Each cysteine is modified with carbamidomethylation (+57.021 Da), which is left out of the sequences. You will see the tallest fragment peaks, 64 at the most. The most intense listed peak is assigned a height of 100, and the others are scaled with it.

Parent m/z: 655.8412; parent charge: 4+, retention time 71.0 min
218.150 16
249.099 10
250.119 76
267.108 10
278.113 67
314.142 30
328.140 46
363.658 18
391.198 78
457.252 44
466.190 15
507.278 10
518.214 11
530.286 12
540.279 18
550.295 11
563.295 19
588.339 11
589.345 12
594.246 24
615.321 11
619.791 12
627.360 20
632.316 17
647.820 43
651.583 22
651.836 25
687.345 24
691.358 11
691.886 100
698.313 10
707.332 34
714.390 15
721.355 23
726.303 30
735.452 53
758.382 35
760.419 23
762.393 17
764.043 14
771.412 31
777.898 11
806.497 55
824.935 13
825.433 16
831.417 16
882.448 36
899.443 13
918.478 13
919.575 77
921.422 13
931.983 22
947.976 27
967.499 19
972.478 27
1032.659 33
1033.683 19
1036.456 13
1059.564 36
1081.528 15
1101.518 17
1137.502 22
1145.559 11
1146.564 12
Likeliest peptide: KGPEQFAVDEHPRPETTIEQLAK
Probability correct: 0.99
Molecular formula: C115H182N32O38
Theoretical neutral mass: 2619.3293 Da
Error: +2.4 ppm
Cleavages seen: 12 of 22
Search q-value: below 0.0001
Neutral mass: 2619.336 Da
Annotation:
- 691.89: y12++
- 882.45: y15++
- 758.38: b7
- 972.48: b9
- 651.84: parent-NH3++++ isotope
- 687.35: b6
- 721.36: b19+++
- 760.42: y13++
- 651.58: parent-NH3++++
- 931.98: y16++
- 967.50: y17++
- 540.28: b5
- 1101.52: b10
- 831.42: y22+++
- 218.15: y2
- 825.43: y14++ isotope
- 1081.53: b19++
- 764.04: b20+++
- 824.94: y14++
- 619.79: b11++
- 550.30: y14+++
- 588.34: y5
- 1145.56: b20++
- 507.28: y13+++

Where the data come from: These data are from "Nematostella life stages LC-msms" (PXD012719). The biological source of the sample is Nematostella vectensis. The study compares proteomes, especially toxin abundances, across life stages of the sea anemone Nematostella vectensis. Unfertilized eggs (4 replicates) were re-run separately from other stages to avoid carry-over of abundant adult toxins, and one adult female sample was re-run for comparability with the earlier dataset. The proteins had been digested by trypsin. Recorded with HCD fragmentation (instrument: Q Exactive).